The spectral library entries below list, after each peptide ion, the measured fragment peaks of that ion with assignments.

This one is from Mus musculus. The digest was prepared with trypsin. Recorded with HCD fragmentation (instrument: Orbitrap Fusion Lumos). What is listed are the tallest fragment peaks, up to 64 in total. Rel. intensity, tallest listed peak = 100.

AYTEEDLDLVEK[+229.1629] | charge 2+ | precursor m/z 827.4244
136.076  28 Imm-Y
178.204  8
185.092  3
201.087  3
201.124  6 internal DL-CO
203.103  16 internal TE-CO
207.113  43 a2
213.087  8 internal TE-H2O
229.118  8 internal DL
230.170  32 cleaved tag
231.098  28 internal TE
235.108  24 b2
237.123  3 internal YT-CO
241.082  6 internal EE-H2O
245.077  5 internal ED
247.108  8 internal YT-H2O
259.093  5 internal EE
265.119  7 internal YT
275.176  3
290.150  3
291.134  4
300.156  3
312.155  3
318.145  21 b3-H2O
336.156  13 b3
340.151  3
342.130  4 internal TEE-H2O
342.203  3 internal LDL
344.146  10 internal DLD
356.109  8 internal EED-H2O
360.141  12 internal TEE
374.120  6 internal EED
376.151  6
376.276  60 y1
419.193  3
441.198  4
447.188  8 b4-H2O
455.178  6
457.157  8
457.230  3 internal DLDL
469.193  3
473.189  5 internal EDLD
475.168  15 internal TEED
487.308  10 y2-H2O
505.319  100 y2
523.204  3 internal YTEE
576.231  5 b5-H2O
584.221  4
604.387  82 y3
620.220  3
685.268  3
691.257  6 b6-H2O
703.279  4
709.269  3 b6
717.472  68 y4
814.487  4 y5-H2O
832.498  76 y5
945.582  32 y6
1060.609  31 y7
1171.642  6 y8-H2O
1189.651  22 y8
1300.684  4 y9-H2O
1318.694  10 y9
1419.740  5 y10
Reliability: 0.99

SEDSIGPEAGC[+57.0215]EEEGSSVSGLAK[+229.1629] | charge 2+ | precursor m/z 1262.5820
138.055  7
155.081  12 internal GP
178.203  100
189.087  12 a2
199.071  7 b2-H2O
199.107  6 internal PE-CO
201.087  7 internal EA
203.066  13 internal DS
217.082  23 b2
218.059  5 internal GC[+57.0215]
227.102  21 internal PE
230.170  24 cleaved tag
256.129  5
284.124  22 internal GPE
290.081  7 internal C[+57.0215]E
298.140  28 internal PEA
327.129  5
327.167  6
332.109  17 b3
347.102  5 internal GC[+57.0215]E
355.161  13 internal GPEA
375.272  5
376.276  71 y1
401.130  31 b4-H2O
419.122  6 internal C[+57.0215]EE
419.141  13 b4
447.313  59 y2
469.194  4
486.221  5
535.216  6
553.227  6
560.398  13 y3
571.235  6 b6-H2O
617.419  43 y4
644.235  5 internal PEAGC[+57.0215]E
704.451  98 y5
773.279  5
803.519  29 y6
890.552  45 y7
968.961  6
977.584  22 y8
997.472  6
1034.604  69 y9
1145.637  8 y10-H2O
1146.632  8 y10-H2O M+1
1163.647  36 y10
1275.679  7
1292.690  24 y11
1293.693  24 y11 M+1
1300.118  5
1359.664  5
1404.729  5
1421.732  22 y12
1581.763  6 y13
1582.764  11 y13 M+1
1621.782  8
1638.783  23 y14
1639.785  42 y14 M+1
1709.822  15 y15
1839.871  6
1880.396  5
1936.921  7
1975.914  5 y18-NH3
1993.944  16
Reliability: 0.99

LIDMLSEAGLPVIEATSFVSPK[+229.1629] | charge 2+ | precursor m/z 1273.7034
169.133  8 internal PV-CO
178.200  23
178.206  10
197.128  14 internal PV
199.180  7 a2
217.082  4 internal SE
219.080  6 internal DM-CO
227.175  7 b2
230.170  16 cleaved tag
245.131  4 internal ML
247.074  10 internal DM
288.119  7 internal SEA
310.212  8 internal LPV
312.155  6
314.171  3 internal IEA
327.130  6
342.202  36 b3
353.182  3
360.159  18 internal IDM
371.193  3 internal EAGL
376.276  30 y1
397.208  3
397.244  5
401.203  3 internal LSEA
410.265  7
425.240  3
428.221  4
429.180  6
439.255  11 internal PVIE
440.215  5
445.248  6 a4
458.225  5
473.243  12 b4
473.328  100 y2
510.292  7 internal PVIEA
540.267  4
542.350  6 y3-H2O
553.297  4
558.222  4
560.361  60 y3
593.330  4
611.339  3 internal PVIEAT
612.341  3
629.260  3
647.271  4
659.429  19 y4
680.362  5
686.281  5
704.291  4
799.364  5
806.497  13 y5
817.377  7
827.430  5
893.530  14 y6
912.450  3 b9-H2O
994.577  12 y7
1065.615  12 y8
1194.655  9 y9
1307.739  5 y10
1308.743  6 y10 M+1
1486.854  4
1503.862  27 y12
1504.865  35 y12 M+1
1674.970  4
Reliability: 0.99

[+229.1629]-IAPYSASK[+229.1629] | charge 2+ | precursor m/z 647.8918
136.076  2 Imm-Y
141.102  2 internal AP-CO
169.097  2 internal AP
173.150  3
176.160  3
178.200  5
178.207  2
186.153  3
188.160  3
229.167  1
229.186  1
230.170  78 cleaved tag
233.128  4 internal PY-CO
261.124  2 internal PY
313.244  2
315.260  36 a1
342.270  5
343.254  58 b1
348.156  2 internal PYS
370.301  3
376.276  14 y1
386.297  11 a2
401.182  2
414.292  50 b2
419.193  2 internal APYS
441.250  2 y6++
445.298  1 y2-H2O
463.308  21 y2
490.230  1
511.344  2 b3
534.345  14 y3
603.367  2 y4-H2O
621.377  28 y4
638.888  3 precursor-H2O++
652.330  2
674.408  6 b4
723.368  3
724.366  3
726.378  3
727.375  6
733.446  2 a5
743.429  1 b5-H2O
761.440  8 b5
784.440  15 y5
795.403  2
797.416  2
798.412  3
804.482  2 a6
814.466  1 b6-H2O
832.477  5 b6
863.483  5 y6-H2O
881.493  100 y6
919.509  4 b7
934.519  4 y7-H2O
937.518  5
952.530  54 y7
1065.614  10
1119.633  1
1121.650  1
1122.643  2
1136.651  14
1137.650  22
1139.661  25
1140.658  33
Reliability: 0.99

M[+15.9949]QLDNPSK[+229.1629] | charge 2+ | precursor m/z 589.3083
165.069  29
178.200  4
178.207  1
184.072  1
184.108  1
195.076  4
197.128  2
212.103  9 b2-CH4SO
217.064  2
225.123  2
230.077  2 internal DN
230.170  15 cleaved tag
235.108  1
251.150  2
252.134  2
258.091  3 b2-H2O
259.075  13 b2-NH3
262.155  2
276.101  25 b2
280.129  4
280.684  5
297.156  1
299.674  1
307.177  2
308.161  2
320.679  9
325.187  8 b3-CH4SO
326.153  2
328.096  2
330.271  1
343.161  1 internal LDN
357.177  2 internal QLD
371.175  2 b3-H2O
376.276  23 y1
389.185  11 b3
395.157  1
403.232  1
405.177  2
409.172  2
423.188  1
440.214  2 b4-CH4SO
442.324  1
463.308  19 y2
469.175  3
473.292  3
492.209  1
504.212  5 b4
542.350  5 y3-H2O
560.361  100 y3
656.393  1 y4-H2O
657.377  5 y4-NH3
674.403  31 y4
685.372  2
771.420  2 y5-H2O
772.404  3 y5-NH3
789.430  29 y5
799.415  2
800.399  4
884.503  2 y6-H2O
885.486  2 y6-NH3
902.514  17 y6
1013.544  2 y7-NH3
1040.555  2
1041.540  2
Reliability: 0.99

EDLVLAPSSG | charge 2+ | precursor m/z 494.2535
136.076  10
141.102  17 internal AP-CO
145.061  37 y2-H2O
147.076  7 internal SS-CO
157.097  34 internal PS-CO
157.134  7 internal LA-CO
163.071  70 y2
167.082  30 internal PS-H2O
169.097  17 internal AP
175.071  20 internal SS
178.199  9
178.205  12
181.061  12
185.092  59 internal PS
185.128  10 internal LA
185.165  32 internal LV-CO
199.071  16
201.123  12 internal DL-CO
213.160  42 internal LV
214.082  11
217.082  13 a2
227.066  33 b2-H2O
229.118  20 internal DL
230.170  14
232.093  12 y3-H2O
238.119  9 internal APS-H2O
245.077  90 b2
250.103  22 y3
254.114  26 internal PSS-H2O
256.129  10 internal APS
260.088  8
272.124  8 internal PSS
294.145  12
311.135  23
312.155  16
316.114  27
326.244  8 internal LVL
328.187  22 internal DLV
329.146  23 y4-H2O
329.239  8
330.166  7 a3
340.150  31 b3-H2O
347.156  81 y4
358.161  100 b3
359.213  7
376.276  21
384.177  13
393.213  13
411.224  37
418.193  15 y5
426.223  7
429.198  25
429.234  13 a4
439.219  41 b4-H2O
441.271  7 internal DLVL
457.229  28 b4
483.245  11
492.302  11
514.287  8
522.276  7
528.266  12
542.318  7 a5
552.303  9 b5-H2O
570.313  9 b5
Reliability: 0.99